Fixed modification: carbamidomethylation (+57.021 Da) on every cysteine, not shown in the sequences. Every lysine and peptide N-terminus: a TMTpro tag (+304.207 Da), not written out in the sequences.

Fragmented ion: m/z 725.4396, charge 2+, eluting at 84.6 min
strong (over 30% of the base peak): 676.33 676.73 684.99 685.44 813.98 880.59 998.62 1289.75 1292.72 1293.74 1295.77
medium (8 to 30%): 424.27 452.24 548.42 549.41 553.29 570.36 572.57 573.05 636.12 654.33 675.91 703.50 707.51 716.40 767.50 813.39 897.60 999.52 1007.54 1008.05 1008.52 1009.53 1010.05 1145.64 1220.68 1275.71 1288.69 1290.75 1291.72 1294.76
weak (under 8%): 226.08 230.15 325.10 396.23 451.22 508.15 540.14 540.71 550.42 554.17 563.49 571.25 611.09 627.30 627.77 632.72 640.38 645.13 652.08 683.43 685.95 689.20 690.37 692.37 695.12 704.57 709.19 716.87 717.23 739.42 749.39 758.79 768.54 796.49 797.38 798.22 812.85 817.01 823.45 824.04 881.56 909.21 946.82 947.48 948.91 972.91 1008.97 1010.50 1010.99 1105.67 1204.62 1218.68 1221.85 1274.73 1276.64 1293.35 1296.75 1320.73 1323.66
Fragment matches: 424.27 = a1 | 452.24 = b1 | 553.29 = b2 or y5-NH3 | 570.36 = y5 | 571.25 = y5 iso1 | 654.33 = b3 | 683.43 = y6 | 716.40 = p-H2O(2+) | 739.42 = a4 | 749.39 = b4-H2O | 767.50 = b4 | 768.54 = b4 iso1 | 796.49 = y7 | 797.38 = y7 iso1 | 880.59 = b5 | 881.56 = b5 iso1 | 897.60 = y8 | 998.62 = y9 | 999.52 = y9 iso1 | 1105.67 = b7 | 1275.71 = b9 | 1276.64 = b9 iso1
Assignment: FTTLLPQVAR 99%
Modified residues: only the fixed ones
Molecular formula: C61[13C]7H113N15[15N]2O17
Theoretical neutral mass: 1448.8676 Da
Mass error: -2.0 ppm
Matched intensity: 25%
Backbone bonds with an ion: 7 of 9
Source protein: ABC-type multidrug transport system, ATPase component (KY5_3989c, A0A291QBZ3)
Position in protein: 268-277
Protein's organism: Streptomyces formicae
Residues whose order the peaks leave open: P6-Q7, V8-A9

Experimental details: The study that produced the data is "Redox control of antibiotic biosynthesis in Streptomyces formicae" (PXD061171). Sampled organism(s): Streptomyces formicae. Sample conditions: material: whole-cell biomass; medium: SFM agar; time: 5 days growth. The digesting enzyme was trypsin. The peptide ions were fragmented by CID; the mass spectrometer was Orbitrap Eclipse. Fragment m/z values are accurate only to about 0.5.